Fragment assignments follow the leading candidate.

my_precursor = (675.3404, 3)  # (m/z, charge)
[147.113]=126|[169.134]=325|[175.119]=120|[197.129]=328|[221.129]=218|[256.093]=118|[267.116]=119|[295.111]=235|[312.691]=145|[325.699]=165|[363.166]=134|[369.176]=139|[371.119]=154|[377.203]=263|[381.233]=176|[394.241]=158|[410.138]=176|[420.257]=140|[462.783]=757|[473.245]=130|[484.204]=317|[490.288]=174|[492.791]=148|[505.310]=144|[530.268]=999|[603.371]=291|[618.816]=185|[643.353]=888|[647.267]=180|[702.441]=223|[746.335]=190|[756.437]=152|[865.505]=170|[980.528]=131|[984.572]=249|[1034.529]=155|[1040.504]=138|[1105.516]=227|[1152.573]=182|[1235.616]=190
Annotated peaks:
y1: 175.119
b3: 363.166
y4: 473.245
y5: 530.268
y6: 643.353
y7: 756.437
y9: 1034.529
b10: 1105.516
Likeliest peptide: YAQLAQDTVDYILGSNPR
Match probability: 90%
Mods: none | Matched intensity: 30% | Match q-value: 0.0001 | From protein: Endoglucanase (slr0897, Q55365) | Residues: 945-962 | Stretches of unproven order: Y1-Q3, L4-V9, S15-P17

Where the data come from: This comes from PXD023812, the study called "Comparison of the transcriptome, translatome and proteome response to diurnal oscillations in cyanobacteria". Organism: Synechocystis sp. PCC 6803 substr. GT-I. The study asks why oscillating transcription under day-night cycles does not translate into oscillating protein levels in cyanobacteria. Synechocystis sp. PCC 6803 was grown in a turbidostat photobioreactor under an artificial sinusoidal day-night light regime and sampled at five diurnal time points in duplicate. The runs are the shotgun proteomics layer of a transcriptome, translatome and proteome comparison. Cleaved with trypsin. MS2 spectra: HCD, acquired on Q Exactive HF.